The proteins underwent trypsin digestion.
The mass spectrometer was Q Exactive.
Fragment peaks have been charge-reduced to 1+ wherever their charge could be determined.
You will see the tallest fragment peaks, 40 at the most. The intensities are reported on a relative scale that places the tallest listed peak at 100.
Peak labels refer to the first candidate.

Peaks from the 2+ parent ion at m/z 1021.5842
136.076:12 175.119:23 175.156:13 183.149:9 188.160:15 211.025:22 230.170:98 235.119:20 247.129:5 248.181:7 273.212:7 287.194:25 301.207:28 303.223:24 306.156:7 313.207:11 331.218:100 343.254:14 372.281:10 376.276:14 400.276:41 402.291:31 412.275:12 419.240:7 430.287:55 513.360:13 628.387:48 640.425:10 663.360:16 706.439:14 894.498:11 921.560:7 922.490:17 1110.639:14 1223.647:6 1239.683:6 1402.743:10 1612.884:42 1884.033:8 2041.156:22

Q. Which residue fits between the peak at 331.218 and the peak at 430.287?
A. Spacing 99.069 -> valine (V), residue mass 99.068.

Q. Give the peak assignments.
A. y1 at 175.119 | y6 at 706.439 | y10 at 1110.639 | y11 at 1239.683 | y12 at 1402.743 | y14 at 1612.884 | b1 at 331.218 | b2 at 430.287 | b4 at 640.425 | b9 at 1223.647 | b2-H2O at 412.275 | a1 at 303.223 | a2 at 402.291 | internal PH at 235.119 | internal PHA at 306.156 | internal ALPH at 419.240 | Y immonium at 136.076 | intact tag at 230.170

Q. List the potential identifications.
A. [TMT6plex]-TVPIYEGYALPHAILR
Confidence: confident, 99%
Alternatives: none close

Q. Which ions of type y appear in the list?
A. y1, y6, y10, y11, y12 and y14.